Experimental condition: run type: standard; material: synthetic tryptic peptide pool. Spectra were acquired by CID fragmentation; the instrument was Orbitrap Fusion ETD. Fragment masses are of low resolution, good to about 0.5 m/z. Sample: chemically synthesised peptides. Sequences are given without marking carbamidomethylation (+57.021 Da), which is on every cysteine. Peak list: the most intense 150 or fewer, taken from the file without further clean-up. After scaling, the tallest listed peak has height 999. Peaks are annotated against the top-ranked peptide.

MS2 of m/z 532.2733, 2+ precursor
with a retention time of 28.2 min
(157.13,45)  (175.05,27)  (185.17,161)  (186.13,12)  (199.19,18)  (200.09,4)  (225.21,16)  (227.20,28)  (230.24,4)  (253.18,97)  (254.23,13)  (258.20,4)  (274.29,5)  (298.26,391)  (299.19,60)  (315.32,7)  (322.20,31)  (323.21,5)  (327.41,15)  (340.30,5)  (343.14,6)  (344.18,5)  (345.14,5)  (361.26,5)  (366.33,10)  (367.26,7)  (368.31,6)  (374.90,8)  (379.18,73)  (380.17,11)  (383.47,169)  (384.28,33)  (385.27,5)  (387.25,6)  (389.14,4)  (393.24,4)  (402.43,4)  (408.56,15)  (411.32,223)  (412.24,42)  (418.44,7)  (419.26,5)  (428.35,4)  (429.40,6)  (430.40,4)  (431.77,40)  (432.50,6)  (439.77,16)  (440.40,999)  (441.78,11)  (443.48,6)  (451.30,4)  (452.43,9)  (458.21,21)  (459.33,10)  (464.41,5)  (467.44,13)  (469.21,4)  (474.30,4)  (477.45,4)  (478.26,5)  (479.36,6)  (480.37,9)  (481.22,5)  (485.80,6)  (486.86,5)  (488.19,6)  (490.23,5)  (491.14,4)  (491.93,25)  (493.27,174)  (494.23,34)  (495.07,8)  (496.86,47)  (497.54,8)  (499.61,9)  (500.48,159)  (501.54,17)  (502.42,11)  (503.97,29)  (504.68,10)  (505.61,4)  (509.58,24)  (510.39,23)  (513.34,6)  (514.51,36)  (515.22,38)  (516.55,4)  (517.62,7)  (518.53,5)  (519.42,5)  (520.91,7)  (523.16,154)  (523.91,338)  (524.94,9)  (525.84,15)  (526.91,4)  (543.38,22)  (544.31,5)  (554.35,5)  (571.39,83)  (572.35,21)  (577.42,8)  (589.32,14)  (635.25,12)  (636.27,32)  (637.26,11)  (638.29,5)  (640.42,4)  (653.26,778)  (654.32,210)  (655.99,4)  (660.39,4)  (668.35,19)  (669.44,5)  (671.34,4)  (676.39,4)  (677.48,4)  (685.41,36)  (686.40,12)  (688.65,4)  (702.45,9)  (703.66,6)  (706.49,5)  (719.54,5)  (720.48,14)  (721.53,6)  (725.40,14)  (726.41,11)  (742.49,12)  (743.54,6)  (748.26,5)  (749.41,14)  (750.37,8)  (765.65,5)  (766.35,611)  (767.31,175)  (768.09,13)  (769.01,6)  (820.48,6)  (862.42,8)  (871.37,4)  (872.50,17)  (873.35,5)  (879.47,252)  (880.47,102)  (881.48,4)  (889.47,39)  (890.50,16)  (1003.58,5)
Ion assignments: y(7) 2+ (440.40) | y(5) (653.26) | y(6) (766.35) | b(3) (298.26) | y(7) (879.47) | b(4) (411.32) | y(5) 13C (654.32) | y(6) 13C (767.31) | y(4) (493.27) | b(2) (185.17) | prec-H2O 2+ (523.16) | y(7) 13C (880.47) | b(5) (571.39) | y(3) (379.18) | y(8) 2+ (496.86) | b(4) 13C (412.24) | b(8) (889.47) | b(6) (685.41) | y(4) 13C (494.23) | y(5)-NH3 (636.27) | y(2) (322.20) | y(1) (175.05) | a(5) (543.38) | b(5) 13C (572.35) | b(8) 13C (890.50) | b(6) 13C (686.40) | y(3) 13C (380.17) | y(5)-NH3 13C (637.26)
Suggested sequence: ALLLCNGM[+15.9949]R (0.99)
Modifications: oxidation on M8 | Elemental formula: C43H78N14O13S2 | Mass error: +0.6 ppm | Matched intensity: 71% | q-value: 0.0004 | Order taken from the database: none